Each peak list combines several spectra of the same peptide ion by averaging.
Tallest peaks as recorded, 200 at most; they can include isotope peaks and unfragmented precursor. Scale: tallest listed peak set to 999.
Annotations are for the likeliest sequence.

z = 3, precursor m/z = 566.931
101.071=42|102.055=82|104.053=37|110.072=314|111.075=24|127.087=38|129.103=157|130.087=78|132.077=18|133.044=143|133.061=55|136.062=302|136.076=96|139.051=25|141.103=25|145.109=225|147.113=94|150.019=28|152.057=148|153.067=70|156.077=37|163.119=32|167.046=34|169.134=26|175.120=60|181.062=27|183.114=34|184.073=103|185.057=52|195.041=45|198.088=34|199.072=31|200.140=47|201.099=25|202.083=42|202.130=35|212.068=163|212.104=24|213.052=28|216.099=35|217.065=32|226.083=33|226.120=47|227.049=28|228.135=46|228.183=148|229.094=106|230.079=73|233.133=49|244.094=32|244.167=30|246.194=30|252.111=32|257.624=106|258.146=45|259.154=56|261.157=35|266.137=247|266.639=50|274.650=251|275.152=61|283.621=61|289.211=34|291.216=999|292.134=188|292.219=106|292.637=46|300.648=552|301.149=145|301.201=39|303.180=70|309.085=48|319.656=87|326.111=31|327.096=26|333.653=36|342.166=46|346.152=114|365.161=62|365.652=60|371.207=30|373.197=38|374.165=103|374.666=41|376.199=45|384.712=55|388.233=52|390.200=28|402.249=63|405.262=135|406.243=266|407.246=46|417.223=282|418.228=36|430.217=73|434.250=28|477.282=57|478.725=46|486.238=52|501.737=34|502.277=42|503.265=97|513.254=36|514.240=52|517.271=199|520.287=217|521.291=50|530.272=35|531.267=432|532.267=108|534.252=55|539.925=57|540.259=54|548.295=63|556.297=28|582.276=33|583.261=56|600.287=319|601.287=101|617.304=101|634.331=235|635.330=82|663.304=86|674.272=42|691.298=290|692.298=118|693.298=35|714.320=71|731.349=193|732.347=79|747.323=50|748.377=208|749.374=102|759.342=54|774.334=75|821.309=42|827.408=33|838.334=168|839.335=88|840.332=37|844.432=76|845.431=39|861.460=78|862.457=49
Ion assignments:
291.216,y_1 +K[+144.1021]
406.243,y_2 +D
520.287,y_3 +N
634.331,y_4 +N
748.377,y_5 +N
861.460,y_6 +L
202.130,b_1 +[+144.1021]-G
303.180,b_2 +T
417.223,b_3 +N
531.267,b_4 +N
691.298,b_5 +C[+57.0215]
838.334,b_6 +M[+15.9949]
388.233,y_2-H2O
502.277,y_3-H2O
503.265,y_3-NH3
617.304,y_4-NH3
731.349,y_5-NH3
844.432,y_6-NH3
513.254,b_4-H2O
514.240,b_4-NH3
674.272,b_5-NH3
774.334,b_6-CH4SO
821.309,b_6-NH3
663.304,a_5
104.053,imm M
133.044,imm C(cam)
145.109,whole tag
292.219,y_1 M+1
407.246,y_2 M+1
418.228,b_3 M+1
521.291,y_3 M+1
532.267,b_4 M+1
635.330,y_4 M+1
692.298,b_5 M+1
693.298,b_5 M+2
732.347,y_5-NH3 M+1
749.374,y_5 M+1
839.335,b_6 M+1
840.332,b_6 M+2
845.431,y_6-NH3 M+1
862.457,y_6 M+1
Proposed peptide: [+144.1021]-GTNNC[+57.0215]M[+15.9949]LNNNDK[+144.1021] (confidence 0.99)
Theoretical neutral mass: 1697.7705 Da | Cleavages seen: 11 of 11 | Order taken from the database: none

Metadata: The sample was taken from Plasmodium falciparum. Ions fragmented via HCD.